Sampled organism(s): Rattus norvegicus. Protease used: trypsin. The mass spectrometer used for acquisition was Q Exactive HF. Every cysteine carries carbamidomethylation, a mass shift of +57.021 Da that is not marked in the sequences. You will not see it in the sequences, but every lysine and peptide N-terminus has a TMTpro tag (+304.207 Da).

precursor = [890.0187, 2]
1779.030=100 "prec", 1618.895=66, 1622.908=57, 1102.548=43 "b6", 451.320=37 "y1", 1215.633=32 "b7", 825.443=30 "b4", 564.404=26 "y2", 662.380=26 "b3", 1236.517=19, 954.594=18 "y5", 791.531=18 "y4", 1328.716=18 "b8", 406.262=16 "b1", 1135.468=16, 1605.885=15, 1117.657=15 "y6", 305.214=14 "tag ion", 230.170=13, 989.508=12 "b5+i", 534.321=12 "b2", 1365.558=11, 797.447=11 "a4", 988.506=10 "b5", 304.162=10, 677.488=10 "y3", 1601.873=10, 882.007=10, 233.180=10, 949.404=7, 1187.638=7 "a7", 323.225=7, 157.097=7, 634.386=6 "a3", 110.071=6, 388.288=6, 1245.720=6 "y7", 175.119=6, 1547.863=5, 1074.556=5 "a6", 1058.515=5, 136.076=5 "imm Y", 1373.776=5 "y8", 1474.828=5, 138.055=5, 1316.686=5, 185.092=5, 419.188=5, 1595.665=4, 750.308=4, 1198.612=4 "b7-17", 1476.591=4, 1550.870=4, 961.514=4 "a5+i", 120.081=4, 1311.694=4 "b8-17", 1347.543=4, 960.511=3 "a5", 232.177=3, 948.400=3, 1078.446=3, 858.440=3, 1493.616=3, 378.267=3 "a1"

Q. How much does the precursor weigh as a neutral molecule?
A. Taking the proton mass 1.00728 off the m/z and then multiplying by 2 gives 1778.023 Da.

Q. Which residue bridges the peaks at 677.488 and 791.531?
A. The two peaks differ by 114.043; this matches asparagine (N), residue mass 114.043.

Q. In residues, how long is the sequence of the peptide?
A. Its length is 9 residues.

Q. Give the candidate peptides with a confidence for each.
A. TQQYYNILK, probability 0.99